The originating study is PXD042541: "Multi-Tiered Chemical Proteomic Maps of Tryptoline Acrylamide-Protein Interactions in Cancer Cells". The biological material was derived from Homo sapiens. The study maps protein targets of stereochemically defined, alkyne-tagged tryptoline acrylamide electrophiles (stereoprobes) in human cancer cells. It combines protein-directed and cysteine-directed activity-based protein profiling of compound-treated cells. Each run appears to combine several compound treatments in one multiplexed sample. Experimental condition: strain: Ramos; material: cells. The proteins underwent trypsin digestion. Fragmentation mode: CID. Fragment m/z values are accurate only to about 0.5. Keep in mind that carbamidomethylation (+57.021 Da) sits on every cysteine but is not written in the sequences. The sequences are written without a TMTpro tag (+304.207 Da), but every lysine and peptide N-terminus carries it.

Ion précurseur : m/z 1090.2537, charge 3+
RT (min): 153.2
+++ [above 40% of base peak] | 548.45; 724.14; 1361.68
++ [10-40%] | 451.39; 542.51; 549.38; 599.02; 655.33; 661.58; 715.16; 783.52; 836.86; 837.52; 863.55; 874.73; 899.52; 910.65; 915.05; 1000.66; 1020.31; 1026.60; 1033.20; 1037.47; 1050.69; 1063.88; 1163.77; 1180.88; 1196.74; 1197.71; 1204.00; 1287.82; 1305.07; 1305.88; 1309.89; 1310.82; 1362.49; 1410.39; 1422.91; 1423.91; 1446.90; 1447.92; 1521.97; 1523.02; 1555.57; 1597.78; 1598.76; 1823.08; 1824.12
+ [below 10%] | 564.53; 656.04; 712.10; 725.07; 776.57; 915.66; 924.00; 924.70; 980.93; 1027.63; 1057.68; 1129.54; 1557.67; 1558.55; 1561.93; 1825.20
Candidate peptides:
* DSLYNEGILIVWDPSVYHSDIPK (confidence 0.99)
Theoretical neutral mass: 3267.7313 Da
Share of listed intensity explained: 64%
Backbone bonds with an ion: 16 of 22
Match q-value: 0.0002
Protein: Beta-galactoside alpha-2,6-sialyltransferase 1 (ST6GAL1, P15907)
Location: 246-268
Order taken from the database: D1-Y4, N5-E6, P14-V16
Identified fragments:
y1+ +K	451.39
y2+ +P	548.45
y3+ +I	661.58
y4+ +D	776.57
y5+ +S	863.55
y6+ +H	1000.66
y7+ +Y	1163.77
y10+ +PSV	1446.90
y10++	724.14
y11+ +D	1561.93
y12++ +W	874.73
y13++ +V	924.00
y14++ +I	980.93
y15++ +L	1037.47
b4+	783.52
b6+ +NE	1026.60
b7++ +G	542.51
b8+ +I	1196.74
b9+ +L	1309.89
b10+ +I	1422.91
b11+ +V	1521.97
b13+ +WD	1823.08
b18++	1204.00
b20++ +SD	1305.07
b21++ +I	1361.68
y13-H2O++	915.05
y2+ 13C	549.38
b6+ 13C	1027.63
b8+ 13C	1197.71
b9+ 13C	1310.82
b10+ 13C	1423.91
y10+ 13C	1447.92
b11+ 13C	1523.02
b13+ 13C	1824.12